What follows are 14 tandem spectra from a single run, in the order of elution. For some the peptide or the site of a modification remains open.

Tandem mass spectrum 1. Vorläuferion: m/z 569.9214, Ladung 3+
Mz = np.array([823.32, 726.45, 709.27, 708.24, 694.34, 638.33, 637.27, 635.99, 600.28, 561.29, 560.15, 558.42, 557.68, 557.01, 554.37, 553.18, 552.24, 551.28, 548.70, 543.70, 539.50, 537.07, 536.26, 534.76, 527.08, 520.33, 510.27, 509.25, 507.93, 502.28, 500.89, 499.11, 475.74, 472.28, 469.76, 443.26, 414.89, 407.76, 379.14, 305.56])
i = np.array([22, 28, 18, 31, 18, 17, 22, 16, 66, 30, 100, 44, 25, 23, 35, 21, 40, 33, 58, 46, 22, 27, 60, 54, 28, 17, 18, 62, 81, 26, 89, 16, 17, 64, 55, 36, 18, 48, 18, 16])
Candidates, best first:
- [+57.0215]-RHSGDFGADAQGAM[+15.9949]SK: uncertain
- RH[+57.0215]SGDFGADAQGAM[+15.9949]SK: outside chance
- RHSGD[+57.0215]FGADAQGAM[+15.9949]SK: outside chance
The fragments leave the site open.
Neutral mass: 1706.742 Da
Peak assignments for the first candidate: 305.56 = b5++, 379.14 = b6++, 407.76 = b7++, 443.26 = b8++, 499.11 = y15+++, 500.89 = b9++, 509.25 = y5+, 510.27 = y5+ M+1, 536.26 = b10++, 600.28 = b11++, 635.99 = y13++, 637.27 = y6+, 708.24 = y7+, 709.27 = y7+ M+1, 823.32 = y8+

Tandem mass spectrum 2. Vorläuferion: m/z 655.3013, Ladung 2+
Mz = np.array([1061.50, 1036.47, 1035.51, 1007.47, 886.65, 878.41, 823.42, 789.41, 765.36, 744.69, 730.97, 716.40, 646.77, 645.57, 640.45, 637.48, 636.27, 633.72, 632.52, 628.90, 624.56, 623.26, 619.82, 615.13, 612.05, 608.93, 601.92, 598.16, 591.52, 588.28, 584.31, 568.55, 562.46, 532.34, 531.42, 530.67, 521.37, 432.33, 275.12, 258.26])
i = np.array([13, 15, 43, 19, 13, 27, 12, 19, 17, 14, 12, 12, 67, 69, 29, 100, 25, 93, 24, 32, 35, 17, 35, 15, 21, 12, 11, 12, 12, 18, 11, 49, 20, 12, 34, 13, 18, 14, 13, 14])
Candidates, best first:
- SSKELEDMN[+0.9840]QK: secure
Intensity explained: 28%
Bond coverage: 8 of 10
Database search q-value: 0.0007
Source protein: Troponin I, fast skeletal muscle (Tnni2, P13412)
Taxon: Mus musculus
Neutral mass: 1308.588 Da
Stretches of unproven order: M8-N9, Q10-K11
Peak assignments: 258.26 = y2-NH3+, 275.12 = y2+ or a3+, 432.33 = b4+, 521.37 = y4+, 568.55 = y9++, 612.05 = y10++, 636.27 = y5+, 765.36 = y6+, 789.41 = b7+, 878.41 = y7+, 1007.47 = y8+, 1035.51 = b9+, 1036.47 = b9+ M+1

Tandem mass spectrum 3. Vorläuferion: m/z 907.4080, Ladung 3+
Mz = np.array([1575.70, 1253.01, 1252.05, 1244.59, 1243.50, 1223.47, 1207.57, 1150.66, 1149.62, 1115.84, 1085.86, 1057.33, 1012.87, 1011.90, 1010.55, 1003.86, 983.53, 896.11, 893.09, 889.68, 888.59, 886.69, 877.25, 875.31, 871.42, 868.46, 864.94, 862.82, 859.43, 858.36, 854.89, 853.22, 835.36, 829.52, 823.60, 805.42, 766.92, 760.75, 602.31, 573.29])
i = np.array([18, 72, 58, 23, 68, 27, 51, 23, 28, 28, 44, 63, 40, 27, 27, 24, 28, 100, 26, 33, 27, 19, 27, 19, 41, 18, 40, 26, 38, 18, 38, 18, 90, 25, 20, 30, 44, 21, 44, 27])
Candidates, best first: not identified
Neutral mass: 2719.202 Da

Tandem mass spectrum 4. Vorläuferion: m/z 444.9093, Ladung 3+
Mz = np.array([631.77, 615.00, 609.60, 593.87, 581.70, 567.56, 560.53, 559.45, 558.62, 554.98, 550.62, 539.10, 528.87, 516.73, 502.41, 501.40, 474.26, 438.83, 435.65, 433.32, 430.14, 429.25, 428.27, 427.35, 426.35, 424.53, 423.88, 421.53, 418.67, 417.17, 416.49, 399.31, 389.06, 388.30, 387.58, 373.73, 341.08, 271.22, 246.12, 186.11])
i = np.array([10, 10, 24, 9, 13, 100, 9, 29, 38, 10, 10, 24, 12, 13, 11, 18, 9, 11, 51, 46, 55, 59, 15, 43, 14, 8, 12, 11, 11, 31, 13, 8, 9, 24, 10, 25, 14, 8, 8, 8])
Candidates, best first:
- AKWDSWNK[+57.0215]LK: uncertain
Neutral mass: 1331.706 Da
Peak assignments: 417.17 = y6++, 427.35 = y3-H2O+, 428.27 = y3-H2O+ M+1, 474.26 = y7++, 501.40 = b4+, 567.56 = y8++, 593.87 = b9++

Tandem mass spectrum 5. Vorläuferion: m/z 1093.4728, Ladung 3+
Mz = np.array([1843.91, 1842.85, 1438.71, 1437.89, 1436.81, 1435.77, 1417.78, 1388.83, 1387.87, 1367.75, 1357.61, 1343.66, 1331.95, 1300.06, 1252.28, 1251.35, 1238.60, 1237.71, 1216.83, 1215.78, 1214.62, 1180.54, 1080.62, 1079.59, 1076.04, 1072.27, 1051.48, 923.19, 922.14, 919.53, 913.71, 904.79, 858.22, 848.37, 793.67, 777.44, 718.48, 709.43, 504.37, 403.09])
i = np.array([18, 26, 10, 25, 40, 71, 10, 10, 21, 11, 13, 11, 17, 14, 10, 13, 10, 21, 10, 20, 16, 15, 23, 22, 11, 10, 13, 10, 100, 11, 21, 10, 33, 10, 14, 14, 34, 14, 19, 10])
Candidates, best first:
- AADAHVDAHYYEQN[+0.9840]EQPTGTC[+57.0215]AAC[+57.0215]ITGGNR: uncertain
- AADAHVDAHYYEQ[+0.9840]NEQPTGTC[+57.0215]AAC[+57.0215]ITGGNR: outside chance
- AADAHVDAHYYEQNEQ[+0.9840]PTGTC[+57.0215]AAC[+57.0215]ITGGNR: outside chance
- AADAHVDAHYYEQNEQPTGTC[+57.0215]AAC[+57.0215]ITGGNR selected as M+1: outside chance
Source protein: Adenosine kinase (Adk, P55264)
Taxon: Mus musculus
Neutral mass: 3277.397 Da
Peak assignments for the first candidate: 504.37 = y5+, 718.48 = y14++, 777.44 = y7+, 848.37 = y8+, 858.22 = b15++, 904.79 = y17++, 913.71 = b16-H2O++, 919.53 = y9+, 922.14 = b16++, 1051.48 = b10+, 1079.59 = y10+, 1180.54 = y11+ or b21++, 1214.62 = b11+, 1237.71 = y12+, 1238.60 = y12+ M+1, 1300.06 = y23++, 1331.95 = b24++, 1343.66 = b12+, 1357.61 = y24++, 1417.78 = y14-H2O+, 1435.77 = y14+, 1436.81 = y14+ M+1

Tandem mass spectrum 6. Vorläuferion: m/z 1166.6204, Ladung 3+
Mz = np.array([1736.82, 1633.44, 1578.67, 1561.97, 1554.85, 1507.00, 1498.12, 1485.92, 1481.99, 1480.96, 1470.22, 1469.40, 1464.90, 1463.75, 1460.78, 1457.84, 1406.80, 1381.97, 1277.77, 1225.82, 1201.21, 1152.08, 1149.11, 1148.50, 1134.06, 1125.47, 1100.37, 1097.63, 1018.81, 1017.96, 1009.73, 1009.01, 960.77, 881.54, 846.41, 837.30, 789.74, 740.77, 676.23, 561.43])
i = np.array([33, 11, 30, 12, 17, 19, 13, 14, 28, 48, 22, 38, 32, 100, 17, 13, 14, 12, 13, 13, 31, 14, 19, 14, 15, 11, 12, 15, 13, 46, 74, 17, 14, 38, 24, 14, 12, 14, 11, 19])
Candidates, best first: no confident match
Neutral mass: 3496.839 Da

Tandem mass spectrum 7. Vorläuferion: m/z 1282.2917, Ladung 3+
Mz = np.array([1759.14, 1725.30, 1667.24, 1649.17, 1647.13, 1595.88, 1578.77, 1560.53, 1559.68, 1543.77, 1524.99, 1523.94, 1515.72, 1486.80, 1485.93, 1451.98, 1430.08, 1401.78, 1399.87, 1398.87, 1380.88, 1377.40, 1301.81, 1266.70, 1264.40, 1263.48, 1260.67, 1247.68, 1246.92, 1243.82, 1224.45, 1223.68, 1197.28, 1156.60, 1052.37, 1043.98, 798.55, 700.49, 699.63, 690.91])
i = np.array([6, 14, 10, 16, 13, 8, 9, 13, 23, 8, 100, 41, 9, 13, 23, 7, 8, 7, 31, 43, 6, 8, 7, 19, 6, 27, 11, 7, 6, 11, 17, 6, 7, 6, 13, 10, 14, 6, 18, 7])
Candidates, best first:
- LLAVDSGAAPSDDKGSSAVTN[+0.9840]ELC[+57.0215]SPPGSSNVAGTSLSPK: outside chance
- LLAVDSGAAPSDDKGSSAVTNELC[+57.0215]SPPGSSNVAGTSLSPK selected as M+1: outside chance
- LLAVDSGAAPSDDKGSSAVTNELC[+57.0215]SPPGSSN[+0.9840]VAGTSLSPK: outside chance
Neutral mass: 3843.853 Da
Peak assignments for the first candidate: 699.63 = b15++, 798.55 = b9+, 1052.37 = y21++, 1224.45 = b25++, 1301.81 = y14+, 1398.87 = y15+, 1399.87 = y15+ M+1, 1485.93 = y16+, 1486.80 = y16+ M+1, 1523.94 = y31++, 1559.68 = y32++, 1578.77 = b33++, 1649.17 = b35-H2O++, 1667.24 = y35++, 1759.14 = y18+

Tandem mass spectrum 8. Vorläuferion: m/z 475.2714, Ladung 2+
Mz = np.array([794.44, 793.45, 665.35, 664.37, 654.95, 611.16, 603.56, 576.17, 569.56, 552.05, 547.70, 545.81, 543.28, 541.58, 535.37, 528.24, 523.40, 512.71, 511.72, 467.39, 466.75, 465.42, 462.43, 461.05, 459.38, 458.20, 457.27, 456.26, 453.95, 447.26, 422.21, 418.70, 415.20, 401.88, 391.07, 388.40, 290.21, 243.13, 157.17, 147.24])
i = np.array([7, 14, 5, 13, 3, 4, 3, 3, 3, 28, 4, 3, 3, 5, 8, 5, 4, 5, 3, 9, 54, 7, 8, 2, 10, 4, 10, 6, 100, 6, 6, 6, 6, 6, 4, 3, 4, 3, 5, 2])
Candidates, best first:
- [+43.0058]-IEEIFKK: probable
Intensity explained: 32%
Bond coverage: 5 of 6
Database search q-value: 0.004
Source protein: Creatine kinase M-type (Ckm, P07310)
Taxon: Mus musculus
Neutral mass: 948.528 Da
Stretches of unproven order: F5-K6
Peak assignments: 147.24 = y1+, 157.17 = b1+, 415.20 = b3+, 422.21 = y3+, 466.75 = parent-H2O++, 528.24 = b4+, 535.37 = y4+, 664.37 = y5+, 665.35 = y5+ M+1, 793.45 = y6+, 794.44 = y6+ M+1

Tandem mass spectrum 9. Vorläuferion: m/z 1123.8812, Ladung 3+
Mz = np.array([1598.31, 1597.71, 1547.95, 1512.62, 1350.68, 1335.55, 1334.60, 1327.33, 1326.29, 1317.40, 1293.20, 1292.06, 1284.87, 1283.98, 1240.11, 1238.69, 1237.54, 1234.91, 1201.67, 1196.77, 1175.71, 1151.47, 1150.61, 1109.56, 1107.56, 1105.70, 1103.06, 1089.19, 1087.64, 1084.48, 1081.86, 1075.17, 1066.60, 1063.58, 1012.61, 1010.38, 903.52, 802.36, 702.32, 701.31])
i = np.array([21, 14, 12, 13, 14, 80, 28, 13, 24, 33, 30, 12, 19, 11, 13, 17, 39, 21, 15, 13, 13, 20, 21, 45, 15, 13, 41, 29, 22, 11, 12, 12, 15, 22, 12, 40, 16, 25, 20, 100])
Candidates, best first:
- SAVLISSKPGC[+57.0215]FVAGADINMLSSC[+57.0215]TTPQEATR selected as M+1: probable
Intensity explained: 41%
Bond coverage: 9 of 31
Source protein: Trifunctional enzyme subunit alpha, mitochondrial (Hadha, Q8BMS1)
Taxon: Mus musculus
Neutral mass: 3368.622 Da (M+1 peak)
Stretches of unproven order: S1-K8, P9-M20, P27-T31
Peak assignments: 701.31 = y6+, 702.32 = y6+ M+1, 802.36 = y7+, 903.52 = y8+, 1010.38 = b20++, 1063.58 = y9+, 1066.60 = b21++, 1150.61 = y10+, 1237.54 = y11+, 1238.69 = y11+ M+1, 1292.06 = y24++, 1334.60 = b26++, 1350.68 = y12+, 1597.71 = b31++

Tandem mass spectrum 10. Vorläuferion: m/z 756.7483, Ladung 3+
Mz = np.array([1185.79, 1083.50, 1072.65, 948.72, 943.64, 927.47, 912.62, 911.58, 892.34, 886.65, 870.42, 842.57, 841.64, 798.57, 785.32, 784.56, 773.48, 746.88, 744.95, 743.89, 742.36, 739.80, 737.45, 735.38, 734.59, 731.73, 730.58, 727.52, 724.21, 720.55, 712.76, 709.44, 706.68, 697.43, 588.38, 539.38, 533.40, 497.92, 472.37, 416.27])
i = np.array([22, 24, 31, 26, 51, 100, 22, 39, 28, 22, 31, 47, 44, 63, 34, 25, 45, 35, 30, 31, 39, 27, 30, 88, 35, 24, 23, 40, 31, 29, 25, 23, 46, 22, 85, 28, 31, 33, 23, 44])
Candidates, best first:
- REVENVAITALEGLK[+57.0215]GDLAGR: favoured
- REVENVAITALEGLKGD[+57.0215]LAGR: outside chance
The fragments leave the site open.
Neutral mass: 2267.223 Da
Peak assignments for the first candidate: 416.27 = y4+, 472.37 = y9++, 588.38 = y6+, 709.44 = b6-H2O+, 727.52 = b6+, 773.48 = y7+, 798.57 = b7+, 886.65 = y8+, 911.58 = b8+, 912.62 = b8+ M+1, 927.47 = b17++, 943.64 = y9+, 1072.65 = y10+, 1083.50 = b10+, 1185.79 = y11+

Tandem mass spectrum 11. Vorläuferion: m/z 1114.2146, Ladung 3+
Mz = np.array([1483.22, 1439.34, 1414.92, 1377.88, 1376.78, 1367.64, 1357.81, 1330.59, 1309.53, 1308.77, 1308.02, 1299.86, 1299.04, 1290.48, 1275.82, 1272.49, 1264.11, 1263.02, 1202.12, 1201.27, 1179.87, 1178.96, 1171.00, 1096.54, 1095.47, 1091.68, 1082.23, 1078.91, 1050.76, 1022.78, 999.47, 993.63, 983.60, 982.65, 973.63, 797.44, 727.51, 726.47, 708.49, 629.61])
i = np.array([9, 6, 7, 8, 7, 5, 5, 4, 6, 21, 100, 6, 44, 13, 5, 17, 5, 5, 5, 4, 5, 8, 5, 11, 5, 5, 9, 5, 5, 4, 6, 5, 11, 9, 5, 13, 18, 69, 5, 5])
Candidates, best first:
- M[+15.9949]IMTNPIATGKDPTFDTITYEWAPPGVTQK selected as M+1: outside chance
- M[+15.9949]IMTN[+0.9840]PIATGKDPTFDTITYEWAPPGVTQK: outside chance
Neutral mass: 3339.622 Da (M+1 peak)
Peak assignments for the first candidate: 708.49 = y7-H2O+, 726.47 = y7+, 727.51 = y7+ M+1, 797.44 = y8+, 973.63 = b18-H2O++, 982.65 = b18++, 983.60 = y9+, 1272.49 = b22++, 1275.82 = y11+, 1299.04 = b23-H2O++ or b23-NH3++, 1308.02 = b23++, 1376.78 = y12+, 1377.88 = y12+ M+1

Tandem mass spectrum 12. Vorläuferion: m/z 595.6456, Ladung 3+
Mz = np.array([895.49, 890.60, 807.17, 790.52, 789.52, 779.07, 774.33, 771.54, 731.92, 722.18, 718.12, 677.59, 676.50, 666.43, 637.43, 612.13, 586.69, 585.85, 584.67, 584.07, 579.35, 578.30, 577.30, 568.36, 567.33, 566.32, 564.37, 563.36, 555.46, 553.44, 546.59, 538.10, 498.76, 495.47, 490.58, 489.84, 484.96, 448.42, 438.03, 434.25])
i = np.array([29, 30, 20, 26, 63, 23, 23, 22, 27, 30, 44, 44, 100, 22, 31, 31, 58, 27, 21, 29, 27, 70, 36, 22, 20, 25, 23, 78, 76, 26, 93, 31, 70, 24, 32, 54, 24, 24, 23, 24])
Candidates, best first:
- N[+0.9840]GGLGHMNITLLSDITK: uncertain
- NGGLGHMN[+0.9840]ITLLSDITK: uncertain
The fragments leave the site open.
Neutral mass: 1783.915 Da
Peak assignments for the first candidate: 448.42 = b9++, 498.76 = b10++, 555.46 = b11++, 563.36 = y5+, 564.37 = y5+ M+1, 612.13 = b12++, 676.50 = y6+, 677.59 = y6+ M+1, 722.18 = y13++, 771.54 = y7-H2O+, 789.52 = y7+, 790.52 = y7+ M+1, 807.17 = y15++, 890.60 = y8+, 895.49 = b9+

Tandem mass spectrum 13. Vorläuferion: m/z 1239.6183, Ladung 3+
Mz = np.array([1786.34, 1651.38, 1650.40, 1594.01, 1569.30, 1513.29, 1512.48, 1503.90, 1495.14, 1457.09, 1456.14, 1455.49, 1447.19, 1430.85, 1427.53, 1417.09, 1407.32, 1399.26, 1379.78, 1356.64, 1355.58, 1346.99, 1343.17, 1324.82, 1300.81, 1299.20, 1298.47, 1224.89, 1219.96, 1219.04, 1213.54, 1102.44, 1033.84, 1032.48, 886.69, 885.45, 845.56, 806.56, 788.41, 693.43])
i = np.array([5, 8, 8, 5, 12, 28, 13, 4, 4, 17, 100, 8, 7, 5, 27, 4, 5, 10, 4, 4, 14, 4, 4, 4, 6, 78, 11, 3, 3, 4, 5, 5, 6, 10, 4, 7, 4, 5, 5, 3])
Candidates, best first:
- ESSIYLIGGSIPEEDAGKLYN[+0.9840]TC[+57.0215]SVFGPDGSLLVK: uncertain
Neutral mass: 3715.833 Da
Peak assignments: 693.43 = b6+, 788.41 = b7-H2O+, 806.56 = b7+, 845.56 = b8-H2O+, 885.45 = y9+, 1032.48 = y10+, 1102.44 = b11-H2O+, 1299.20 = y24++, 1343.17 = b25++, 1355.58 = y25++, 1399.26 = y26++, 1427.53 = y27++, 1447.19 = y28-H2O++, 1456.14 = y28++, 1503.90 = y29-H2O++, 1512.48 = y29++, 1569.30 = y30++

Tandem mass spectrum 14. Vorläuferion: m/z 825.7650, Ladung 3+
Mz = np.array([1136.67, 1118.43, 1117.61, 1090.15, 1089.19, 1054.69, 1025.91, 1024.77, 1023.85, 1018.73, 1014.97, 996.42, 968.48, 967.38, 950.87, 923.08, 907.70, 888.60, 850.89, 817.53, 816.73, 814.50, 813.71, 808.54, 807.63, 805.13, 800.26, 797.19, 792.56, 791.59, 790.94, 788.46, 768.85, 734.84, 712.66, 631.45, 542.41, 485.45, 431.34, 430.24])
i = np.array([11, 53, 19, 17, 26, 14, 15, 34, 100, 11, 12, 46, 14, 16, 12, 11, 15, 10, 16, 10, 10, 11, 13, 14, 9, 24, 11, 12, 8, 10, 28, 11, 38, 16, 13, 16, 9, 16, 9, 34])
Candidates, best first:
- LKGADPEETILNAFK[+57.0215]VFDPEGK: outside chance
- LKGADPEETILNAFKVFD[+57.0215]PEGK: outside chance
- [+57.0215]-LKGADPEETILNAFKVFDPEGK: outside chance
The fragments leave the site open.
Neutral mass: 2474.273 Da
Peak assignments for the first candidate: 430.24 = y4+, 431.34 = y4+ M+1, 485.45 = b5+, 788.46 = y21+++, 791.59 = y7+, 996.42 = y17++, 1023.85 = b18++, 1054.69 = b10+, 1089.19 = y19++, 1117.61 = y20++, 1136.67 = b20++

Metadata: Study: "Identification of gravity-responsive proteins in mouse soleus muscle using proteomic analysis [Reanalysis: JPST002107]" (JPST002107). The material is from Mus musculus. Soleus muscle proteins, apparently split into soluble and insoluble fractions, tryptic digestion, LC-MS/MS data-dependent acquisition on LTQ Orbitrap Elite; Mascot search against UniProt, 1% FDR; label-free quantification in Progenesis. Proteins were digested with trypsin. Data were collected with CID fragmentation on LTQ Orbitrap Elite. Fragment m/z values are accurate only to about 0.5.